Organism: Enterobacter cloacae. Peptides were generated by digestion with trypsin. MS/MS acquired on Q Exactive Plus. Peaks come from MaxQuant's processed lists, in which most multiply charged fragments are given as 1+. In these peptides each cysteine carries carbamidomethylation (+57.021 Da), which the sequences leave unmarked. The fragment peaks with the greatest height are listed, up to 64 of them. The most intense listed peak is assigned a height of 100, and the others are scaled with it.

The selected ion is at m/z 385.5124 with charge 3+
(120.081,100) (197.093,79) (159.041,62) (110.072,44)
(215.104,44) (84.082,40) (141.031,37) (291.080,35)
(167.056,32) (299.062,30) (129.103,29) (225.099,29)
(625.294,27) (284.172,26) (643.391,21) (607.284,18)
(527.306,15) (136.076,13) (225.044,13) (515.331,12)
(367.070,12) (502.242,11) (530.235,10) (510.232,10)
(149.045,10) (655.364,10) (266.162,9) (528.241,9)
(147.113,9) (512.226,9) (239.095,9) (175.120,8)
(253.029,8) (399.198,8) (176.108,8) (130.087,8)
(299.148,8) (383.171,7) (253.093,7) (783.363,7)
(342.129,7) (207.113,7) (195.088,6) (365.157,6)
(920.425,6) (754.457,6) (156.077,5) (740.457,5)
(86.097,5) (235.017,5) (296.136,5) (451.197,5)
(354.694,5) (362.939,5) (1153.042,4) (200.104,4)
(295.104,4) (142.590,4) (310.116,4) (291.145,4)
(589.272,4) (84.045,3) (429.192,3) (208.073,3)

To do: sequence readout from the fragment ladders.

The precursor ion at m/z 385.5124 carries charge 3+, so its neutral mass is 1153.515 Da.

y ladder from the C-terminus, baseline water + proton = 19.018:
y1 147.113: +128.095 = K
y2 284.172: +137.059 = H
y3 399.198: +115.026 = D
y4 528.241: +129.043 = E
y5 625.294: +97.053 = P
y7 783.363: +158.069 = a gap, perhaps A + S, or G + T
y8 920.425: +137.062 = H
Intact peptide (MH+) less the final y ion: 234.10 = a gap, perhaps A + Y, or F + S, or H + P

Stepping through the b ions from the N-terminus, beginning from a proton (1.007):
b? 429.192: +428.185 = a stretch that the mass alone does not identify
b? 530.235: +101.043 = T

b 429.192 plus y 783.363 differs from the neutral mass plus two protons by 57.03 = G

Result: [gap 234.10]HGTPEDHK, incomplete where a mass is shown.

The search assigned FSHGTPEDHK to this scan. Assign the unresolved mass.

Gap 234.10 -> FS (234.100)
Peptide mass: 1153.515 Da (calculated).

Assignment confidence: 0.99
Annotation: 120.081 = imm(F), 110.072 = imm(H), 84.082 = imm(K-NH3), 129.103 = y(1)-H2O, 625.294 = y(5), 284.172 = y(2), 607.284 = y(5)-H2O, 502.242 = a(5), 530.235 = b(5), 510.232 = y(4)-H2O, 266.162 = y(2)-H2O, 528.241 = y(4), 147.113 = y(1), 512.226 = b(5)-H2O, 399.198 = y(3), 130.087 = y(1)-NH3, 383.171 = int(SHGT), 783.363 = y(7), 342.129 = int(PED), 207.113 = a(2), 920.425 = y(8), 296.136 = int(HGT), 200.104 = y(3) 2+, 142.590 = y(2) 2+, 84.045 = imm(E-H2O), 429.192 = b(4)